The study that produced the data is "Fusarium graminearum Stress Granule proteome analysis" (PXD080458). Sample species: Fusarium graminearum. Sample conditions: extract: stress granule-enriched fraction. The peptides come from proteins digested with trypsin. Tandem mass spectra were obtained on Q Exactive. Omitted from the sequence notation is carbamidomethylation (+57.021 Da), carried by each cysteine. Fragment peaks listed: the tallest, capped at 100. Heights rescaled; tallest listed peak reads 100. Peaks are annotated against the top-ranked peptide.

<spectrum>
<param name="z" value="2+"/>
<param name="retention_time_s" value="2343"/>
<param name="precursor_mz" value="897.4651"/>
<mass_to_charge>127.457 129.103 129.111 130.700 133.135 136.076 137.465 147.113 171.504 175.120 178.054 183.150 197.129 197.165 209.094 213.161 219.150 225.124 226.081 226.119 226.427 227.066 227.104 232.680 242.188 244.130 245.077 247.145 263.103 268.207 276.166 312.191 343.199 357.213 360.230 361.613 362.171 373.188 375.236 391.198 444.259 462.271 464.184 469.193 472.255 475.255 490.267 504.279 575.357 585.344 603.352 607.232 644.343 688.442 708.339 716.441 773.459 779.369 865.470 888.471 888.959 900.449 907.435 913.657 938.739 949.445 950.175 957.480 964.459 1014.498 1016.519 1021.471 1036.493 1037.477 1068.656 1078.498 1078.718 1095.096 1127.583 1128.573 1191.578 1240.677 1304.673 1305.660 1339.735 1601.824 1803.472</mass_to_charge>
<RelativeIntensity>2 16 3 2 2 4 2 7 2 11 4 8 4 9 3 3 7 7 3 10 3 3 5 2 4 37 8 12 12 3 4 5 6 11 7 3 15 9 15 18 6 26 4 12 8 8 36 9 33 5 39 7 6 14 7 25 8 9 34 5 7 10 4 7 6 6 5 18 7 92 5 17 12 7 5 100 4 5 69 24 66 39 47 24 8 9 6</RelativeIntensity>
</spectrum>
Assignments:
* 175.120 = y1 +R
* 276.166 = y2 +T
* 375.236 = y3 +V
* 708.339 = y6 +AM(ox)D
* 779.369 = y7 +A
* 907.435 = y8 +Q
* 964.459 = y9 +G
* 1021.471 = y10 +G
* 1078.498 = y11 +G
* 1191.578 = y12 +L
* 244.130 = b2 +KD
* 391.198 = b3 +F
* 490.267 = b4 +V
* 603.352 = b5 +I
* 716.441 = b6 +L
* 773.459 = b7 +G
* 444.259 = b9++ +GG
* 1304.673 = b13
* 957.480 = y10-CH4SO
* 1014.498 = y11-CH4SO
* 1127.583 = y12-CH4SO
* 1240.677 = y13-CH4SO
* 1339.735 = y14-CH4SO
* 226.119 = b2-H2O
* 227.104 = b2-NH3
* 373.188 = b3-H2O
* 472.255 = b4-H2O
* 585.344 = b5-H2O
* 1601.824 = b16-H2O
* 462.271 = a4
* 575.357 = a5
* 688.442 = a6
* 865.470 = precursor-CH4SO++
* 888.471 = precursor-H2O++
* 888.959 = precursor-NH3++
* 213.161 = int. VI
* 219.150 = int. FV-CO
* 247.145 = int. FV
* 263.103 = int. DF
* 360.230 = int. FVI
* 362.171 = int. DFV
* 475.255 = int. DFVI
Match: KDFVILGGGQAAM(ox)DVTR [0.99]
Modifications: oxidation on M13 | Chemical formula: C77H128N22O25S | Theoretical neutral mass: 1792.9142 Da | Precursor mass error: +0.8 ppm | Intensity explained: 76% | Source protein: Eukaryotic translation initiation factor 3 subunit I (TIF34, A0A2H3FFC3) | Taxon: Gibberella zeae | Stretches of unproven order: K1-D2, A12-M13